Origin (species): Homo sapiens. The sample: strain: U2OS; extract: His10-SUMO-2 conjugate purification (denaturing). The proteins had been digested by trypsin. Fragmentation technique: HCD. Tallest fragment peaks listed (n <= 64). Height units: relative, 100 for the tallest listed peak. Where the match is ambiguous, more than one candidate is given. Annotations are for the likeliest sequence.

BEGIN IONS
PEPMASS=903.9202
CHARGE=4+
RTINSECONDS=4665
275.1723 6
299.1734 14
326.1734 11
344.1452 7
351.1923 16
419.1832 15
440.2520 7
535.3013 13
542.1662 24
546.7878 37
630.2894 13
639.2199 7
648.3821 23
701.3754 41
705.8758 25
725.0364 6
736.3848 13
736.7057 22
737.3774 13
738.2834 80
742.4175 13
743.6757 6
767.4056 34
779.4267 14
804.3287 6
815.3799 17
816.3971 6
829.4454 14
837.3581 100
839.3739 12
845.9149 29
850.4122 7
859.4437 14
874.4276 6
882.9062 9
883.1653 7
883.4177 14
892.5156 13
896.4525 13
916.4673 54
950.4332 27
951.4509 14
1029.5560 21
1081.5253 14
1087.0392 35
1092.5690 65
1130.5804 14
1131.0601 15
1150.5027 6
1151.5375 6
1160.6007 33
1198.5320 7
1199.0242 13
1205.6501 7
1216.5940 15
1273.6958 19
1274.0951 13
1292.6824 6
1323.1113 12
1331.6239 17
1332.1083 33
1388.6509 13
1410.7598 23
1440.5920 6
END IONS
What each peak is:
ion	m/z
y7	767.41
y8 +E	896.45
y10 +PV	1092.57
y10(2+)	546.79
y11 +L	1205.65
y19(2+)	1087.04
y19(3+)	725.04
y20(2+) +S	1130.58
y22(2+) +GD	1216.59
y23(2+) +D	1274.10
y24(2+) +D	1331.62
b4	542.17
b5 +P	639.22
b6 +V	738.28
b7 +V	837.36
b7(2+)	419.18
b8 +I	950.43
y24-NH3(2+)	1323.11
int. PLD	326.17
int. IDD	344.15
Best candidate: HC[+57.0215]EDPVVIDDGDSPLDQEQEQLPVEPHSDLAK at M+1, probable
Modifications: carbamidomethylation on C2
Chemical formula: C152H235N41O59S
Monoisotopic mass: 3610.6370 Da
Share of listed intensity explained: 44%
Protein: Zinc finger protein 496 (ZNF496, Q96IT1)
Protein positions: 133-164
Organism: Homo sapiens
Residues the ladder does not order: H1-D4, G11-D12, P14-Q21, P23-V24, P26-K32